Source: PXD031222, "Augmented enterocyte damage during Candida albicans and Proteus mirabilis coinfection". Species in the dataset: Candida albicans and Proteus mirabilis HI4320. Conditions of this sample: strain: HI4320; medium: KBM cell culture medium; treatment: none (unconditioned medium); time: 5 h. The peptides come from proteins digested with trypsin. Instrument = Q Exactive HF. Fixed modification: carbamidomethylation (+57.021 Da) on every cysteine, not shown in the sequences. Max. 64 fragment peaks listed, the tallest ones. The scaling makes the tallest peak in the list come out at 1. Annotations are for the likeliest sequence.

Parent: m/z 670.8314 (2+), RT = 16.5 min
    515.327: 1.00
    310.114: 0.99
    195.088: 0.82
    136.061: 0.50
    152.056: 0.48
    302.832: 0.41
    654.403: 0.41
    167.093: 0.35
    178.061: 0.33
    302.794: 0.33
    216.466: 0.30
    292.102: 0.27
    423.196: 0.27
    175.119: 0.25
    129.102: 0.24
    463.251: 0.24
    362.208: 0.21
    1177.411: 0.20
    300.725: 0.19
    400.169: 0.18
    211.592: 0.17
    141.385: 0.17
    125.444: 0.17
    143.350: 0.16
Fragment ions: 463.25 y5; 195.09 b2; 310.11 b3; 423.20 b4; 129.10 y1-H2O; 292.10 b3-H2O; 167.09 a2
Rank 1: GHDIAGQAQTGTGK (prob. 0.90)
PTMs: none
Chemical formula: C54H89N19O21
Calculated mass: 1339.6480 Da
Precursor error: +0.2 ppm
Matched intensity: 37%
Cleavages seen: 4 of 13
From protein: ATP-dependent RNA helicase RhlB (rhlB, B4F1V3)
Protein positions: 46-59
Protein's organism: Proteus mirabilis